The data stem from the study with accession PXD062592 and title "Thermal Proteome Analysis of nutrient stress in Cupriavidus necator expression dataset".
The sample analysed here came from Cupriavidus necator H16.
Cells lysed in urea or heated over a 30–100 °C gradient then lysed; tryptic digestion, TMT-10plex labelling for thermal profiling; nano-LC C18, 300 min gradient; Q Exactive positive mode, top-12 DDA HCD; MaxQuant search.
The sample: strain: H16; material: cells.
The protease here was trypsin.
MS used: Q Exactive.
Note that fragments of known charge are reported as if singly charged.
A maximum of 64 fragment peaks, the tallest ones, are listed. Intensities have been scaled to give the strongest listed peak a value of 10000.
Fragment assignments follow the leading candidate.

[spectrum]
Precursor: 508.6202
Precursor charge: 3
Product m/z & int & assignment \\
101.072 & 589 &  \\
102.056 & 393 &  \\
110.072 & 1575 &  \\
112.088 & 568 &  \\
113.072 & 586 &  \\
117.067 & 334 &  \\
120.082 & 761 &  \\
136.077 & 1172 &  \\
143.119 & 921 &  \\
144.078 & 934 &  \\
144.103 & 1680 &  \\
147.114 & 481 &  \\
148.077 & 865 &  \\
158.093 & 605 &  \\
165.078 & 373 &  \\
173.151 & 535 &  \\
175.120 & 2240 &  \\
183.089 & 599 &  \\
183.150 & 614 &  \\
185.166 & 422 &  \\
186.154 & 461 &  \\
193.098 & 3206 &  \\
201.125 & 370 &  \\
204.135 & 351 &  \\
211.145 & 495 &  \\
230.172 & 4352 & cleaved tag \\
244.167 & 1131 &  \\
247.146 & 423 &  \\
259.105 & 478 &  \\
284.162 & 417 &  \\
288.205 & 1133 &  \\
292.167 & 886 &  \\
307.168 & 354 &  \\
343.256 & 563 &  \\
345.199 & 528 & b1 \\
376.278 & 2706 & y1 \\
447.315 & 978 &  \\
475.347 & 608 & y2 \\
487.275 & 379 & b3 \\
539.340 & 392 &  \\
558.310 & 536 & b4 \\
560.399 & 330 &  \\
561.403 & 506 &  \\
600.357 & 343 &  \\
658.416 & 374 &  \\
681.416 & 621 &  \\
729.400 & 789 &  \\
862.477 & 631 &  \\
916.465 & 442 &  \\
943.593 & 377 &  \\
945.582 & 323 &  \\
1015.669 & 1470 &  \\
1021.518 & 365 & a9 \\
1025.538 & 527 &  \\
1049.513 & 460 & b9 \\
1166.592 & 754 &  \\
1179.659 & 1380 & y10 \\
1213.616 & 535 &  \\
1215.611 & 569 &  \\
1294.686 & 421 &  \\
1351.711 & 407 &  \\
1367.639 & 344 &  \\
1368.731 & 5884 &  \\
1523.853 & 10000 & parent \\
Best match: [TMT6plex]-DAAAPVSGEVK[TMT6plex] plus a sodium ion in place of a proton (+21.982 Da), site not determined, probability 40%
Precursor neutral mass: 1522.839 Da